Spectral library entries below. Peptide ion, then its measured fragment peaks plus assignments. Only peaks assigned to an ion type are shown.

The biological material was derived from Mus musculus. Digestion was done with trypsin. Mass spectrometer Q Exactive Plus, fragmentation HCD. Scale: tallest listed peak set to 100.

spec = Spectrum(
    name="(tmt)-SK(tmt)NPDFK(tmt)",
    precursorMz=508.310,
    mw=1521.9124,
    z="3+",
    masses=[230.169, 523.342, 500.794, 394.754, 735.421, 502.637, 376.275, 337.732, 443.280, 317.201, 788.498, 638.370, 603.862, 1000.577],
    heights=[100, 61, 57, 31, 27, 23, 21, 9, 9, 8, 7, 7, 6, 6],
    label=["intact tag", "y2", "b5++", "b3++", "y4", "parent-NH3+++", "y1", "b2++", "b4++", "b1", "b3", "y3", "y6++", "b5"]
)
ID confidence: almost certain, 99%

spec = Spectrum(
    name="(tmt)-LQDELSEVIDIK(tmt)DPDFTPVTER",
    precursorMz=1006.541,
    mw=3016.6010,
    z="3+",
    masses=[230.170, 1061.523, 175.119, 979.045, 849.443, 586.338, 343.253, 823.948, 315.258, 715.378, 1371.722, 1044.535, 601.329, 471.312, 586.377, 1143.606, 1085.085, 120.081, 229.118, 915.490, 584.302, 921.529, 201.123, 102.055, 217.081, 158.092],
    heights=[100, 96, 58, 55, 45, 41, 39, 32, 23, 22, 21, 20, 16, 15, 15, 12, 11, 9, 9, 9, 8, 8, 8, 8, 7, 7],
    label=["intact tag", "y9", "y1", "b13++", "y7", "b3", "b1", "y12++", "a1", "b4", "b10", "b7", "y5", "b2", "int(DIK(tmt))", "b8", "b15++", "immonium F", "int(EV)", "b6", "y5-NH3", "b12++", "int(LS)", "immonium E", "int(SE)", "y1-NH3"]
)
ID confidence: almost certain, 99%